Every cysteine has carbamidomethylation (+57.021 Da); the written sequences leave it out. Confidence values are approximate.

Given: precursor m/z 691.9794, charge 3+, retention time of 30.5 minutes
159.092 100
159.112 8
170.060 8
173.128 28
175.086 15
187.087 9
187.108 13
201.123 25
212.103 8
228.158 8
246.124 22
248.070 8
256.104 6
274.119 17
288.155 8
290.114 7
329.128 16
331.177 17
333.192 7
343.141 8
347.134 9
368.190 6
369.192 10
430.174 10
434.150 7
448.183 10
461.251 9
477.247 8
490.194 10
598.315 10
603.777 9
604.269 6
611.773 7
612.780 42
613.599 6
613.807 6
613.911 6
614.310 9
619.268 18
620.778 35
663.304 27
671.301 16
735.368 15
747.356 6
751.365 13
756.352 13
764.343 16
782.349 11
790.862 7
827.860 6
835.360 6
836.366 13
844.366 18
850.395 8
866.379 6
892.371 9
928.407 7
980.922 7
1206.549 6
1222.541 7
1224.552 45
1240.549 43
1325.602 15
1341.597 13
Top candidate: ISWCSVTP[+15.9949]NYDHHGAWK
Estimated confidence: 0.30
Not ruled out: ISW[+15.9949]CSVTPNYDHHGAWK - 0.20; ISWCSVTPNYDHHGAW[+15.9949]K - 0.10; ISWCSVTPNYDHH[+15.9949]GAWK - 0.05
Assignments, assuming the first:
- imm. W, 159.092
- internal SV-CO, 159.112
- a2, 173.128
- internal SV, 187.108
- b2, 201.123
- internal SW-CO, 246.124
- internal CS, 248.070
- internal SW, 274.119
- internal SVT, 288.155
- y2, 333.192
- y6^2+, 368.190
- b3-H2O, 369.192
- internal SWC, 434.150
- internal CSVT, 448.183
- y4, 461.251
- y5, 598.315
- y10-H2O^2+, 611.773
- y10^2+, 620.778
- y11^2+, 671.301
- y6, 735.368
- y14-H2O^2+, 835.360
- y14^2+, 844.366
- y7, 850.395
- y15-H2O^2+, 928.407
- y16^2+, 980.922
- y10-H2O, 1222.541
- y10, 1240.549
- y11, 1341.597

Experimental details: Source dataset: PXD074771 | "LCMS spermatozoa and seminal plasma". Organism of origin: Equus caballus. Sample conditions: material: spermatozoa (semen pellet). Protein cleavage by trypsin. Instrument = Q Exactive HF; fragmentation = HCD.